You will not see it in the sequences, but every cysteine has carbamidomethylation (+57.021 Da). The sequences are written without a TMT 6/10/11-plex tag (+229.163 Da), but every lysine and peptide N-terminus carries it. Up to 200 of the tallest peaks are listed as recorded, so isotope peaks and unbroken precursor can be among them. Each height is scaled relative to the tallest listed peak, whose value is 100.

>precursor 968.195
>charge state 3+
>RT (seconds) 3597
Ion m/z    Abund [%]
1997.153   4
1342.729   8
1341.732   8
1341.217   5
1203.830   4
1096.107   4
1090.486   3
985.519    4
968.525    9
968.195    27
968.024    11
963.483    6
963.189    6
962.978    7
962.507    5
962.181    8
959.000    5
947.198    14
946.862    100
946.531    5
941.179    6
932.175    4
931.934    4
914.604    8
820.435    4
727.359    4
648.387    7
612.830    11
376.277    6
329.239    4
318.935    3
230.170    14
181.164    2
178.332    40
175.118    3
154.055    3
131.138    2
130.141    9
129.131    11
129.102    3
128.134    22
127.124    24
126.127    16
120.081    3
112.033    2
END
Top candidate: VIKDFM[+15.9949]IQGGDFTRGDGTGGK (confidence 0.90)
Calculated mass: 2901.5627 Da; Matched intensity: 67%; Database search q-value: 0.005; Neutral mass: 2901.563 Da
Identified fragments:
376.277 y1
648.387 y5
820.435 y7
612.830 y10^2
727.359 y13^2
329.239 b1
914.604 b4
946.862 prec-CH4SO^3
962.181 prec-H2O^3
968.195 prec^3
120.081 Imm-F
230.170 intact tag
126.127 reporter
127.124 reporter
128.134 reporter
129.131 reporter
130.141 reporter
131.138 reporter
947.198 prec-CH4SO^3+i
962.507 prec-H2O^3+i
968.525 prec^3+i

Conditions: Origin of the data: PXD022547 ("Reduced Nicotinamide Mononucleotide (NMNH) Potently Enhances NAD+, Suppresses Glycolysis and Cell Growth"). Organism(s): Homo sapiens. Enzyme used for proteolysis: trypsin. Tandem mass spectra were obtained on Orbitrap Fusion Lumos by means of HCD fragmentation.